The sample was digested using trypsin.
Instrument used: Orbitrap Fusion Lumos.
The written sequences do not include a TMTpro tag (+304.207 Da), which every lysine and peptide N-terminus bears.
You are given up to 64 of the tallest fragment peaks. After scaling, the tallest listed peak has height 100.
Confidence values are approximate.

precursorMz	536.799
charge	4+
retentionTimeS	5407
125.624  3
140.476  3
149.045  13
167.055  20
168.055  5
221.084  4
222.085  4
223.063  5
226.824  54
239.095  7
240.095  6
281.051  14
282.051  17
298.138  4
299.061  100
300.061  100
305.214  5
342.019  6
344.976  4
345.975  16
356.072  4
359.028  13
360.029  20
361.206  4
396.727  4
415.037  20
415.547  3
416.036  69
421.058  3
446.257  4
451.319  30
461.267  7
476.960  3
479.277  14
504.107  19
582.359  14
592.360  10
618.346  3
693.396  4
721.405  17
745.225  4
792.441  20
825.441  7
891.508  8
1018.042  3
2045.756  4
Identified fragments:
y1 +K 451.319
y2 +M 582.359
y4 +DQ 825.441
b2 +SS 479.277
b3 +L 592.360
b4 +E 721.405
b5 +A 792.441
b6 +V 891.508
y3-NH3 693.396
b2-H2O 461.267
cleaved tag 305.214
Proposed sequence: SSLEAVVDTLDQMK
Match confidence: 0.99
Modifications: only the fixed ones; Formula: C80[13C]14H160N18[15N]4O31S; Share of listed intensity explained: 19%; Backbone bonds with an ion: 8 of 13; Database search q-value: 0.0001